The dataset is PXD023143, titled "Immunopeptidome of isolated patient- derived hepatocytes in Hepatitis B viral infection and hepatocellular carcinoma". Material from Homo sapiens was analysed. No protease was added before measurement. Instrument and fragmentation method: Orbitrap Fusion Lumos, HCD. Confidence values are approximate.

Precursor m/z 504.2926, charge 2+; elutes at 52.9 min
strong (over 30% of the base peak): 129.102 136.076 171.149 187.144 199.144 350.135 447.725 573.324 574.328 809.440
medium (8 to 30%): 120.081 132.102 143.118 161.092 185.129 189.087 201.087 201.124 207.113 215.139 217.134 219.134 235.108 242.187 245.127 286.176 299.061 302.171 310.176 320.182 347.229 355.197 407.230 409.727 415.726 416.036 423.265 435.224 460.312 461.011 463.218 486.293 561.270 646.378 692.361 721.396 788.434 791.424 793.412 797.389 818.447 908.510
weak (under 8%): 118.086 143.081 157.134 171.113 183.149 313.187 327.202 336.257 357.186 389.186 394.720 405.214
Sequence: VVYADIKTV, probable; else VVEGYIKIS, unlikely
The evidence is split between these peptides.
PTMs: none
Formula: C47H78N10O14
Theoretical neutral mass: 1006.5699 Da
Backbone bonds with an ion: 7 of 8
Organism: Homo sapiens
Measured neutral mass: 1006.571 Da
Peaks accounted for (best match):
ion	m/z
y1	118.09
y2	219.13
y3	347.23
y4	460.31
y6	646.38
y7	809.44
y8	908.51
b2	199.14
y2-18	201.12
y7-18	791.42
a2	171.15
int(YAD)	350.14
int(YADI)	463.22
Imm-Y	136.08